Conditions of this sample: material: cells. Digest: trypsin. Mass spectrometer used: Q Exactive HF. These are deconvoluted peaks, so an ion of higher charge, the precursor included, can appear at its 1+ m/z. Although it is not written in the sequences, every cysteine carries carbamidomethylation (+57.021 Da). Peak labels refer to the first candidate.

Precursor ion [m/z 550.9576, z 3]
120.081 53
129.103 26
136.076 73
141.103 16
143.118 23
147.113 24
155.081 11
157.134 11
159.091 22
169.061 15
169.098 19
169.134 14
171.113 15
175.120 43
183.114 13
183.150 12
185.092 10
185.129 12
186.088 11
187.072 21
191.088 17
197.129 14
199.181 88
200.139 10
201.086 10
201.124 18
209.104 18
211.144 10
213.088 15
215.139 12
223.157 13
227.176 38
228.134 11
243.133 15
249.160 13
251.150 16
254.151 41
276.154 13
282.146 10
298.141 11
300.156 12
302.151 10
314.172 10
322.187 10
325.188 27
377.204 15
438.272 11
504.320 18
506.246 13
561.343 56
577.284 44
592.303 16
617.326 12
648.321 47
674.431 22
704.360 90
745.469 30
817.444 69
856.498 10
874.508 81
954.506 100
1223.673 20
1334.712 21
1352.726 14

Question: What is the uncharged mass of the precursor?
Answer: By the relation M = (m/z − 1.00728) × 3, M is 1649.851 Da.

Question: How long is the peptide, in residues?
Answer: Peptide length = 15 residues.

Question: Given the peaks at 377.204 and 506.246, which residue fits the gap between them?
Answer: Taking the difference yields 129.042, in agreement with glutamate (E), residue mass 129.043.

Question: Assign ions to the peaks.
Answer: 147.113 y1 +K, 276.154 y2 +E, 377.204 y3 +T, 506.246 y4 +E, 577.284 y5 +A, 648.321 y6 +A, 592.303 b5, 129.103 y1-H2O, 249.160 a2, 136.076 immonium Y

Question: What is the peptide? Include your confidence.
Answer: IYDTVLANLAAETEK
Est. probability: 0.99

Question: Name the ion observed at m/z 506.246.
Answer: The peak at m/z 506.246 is the ion y4, which here means the last 4 residues (ETEK), charge 1+.

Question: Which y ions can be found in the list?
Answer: y1, y2, y3, y4, y5 and y6.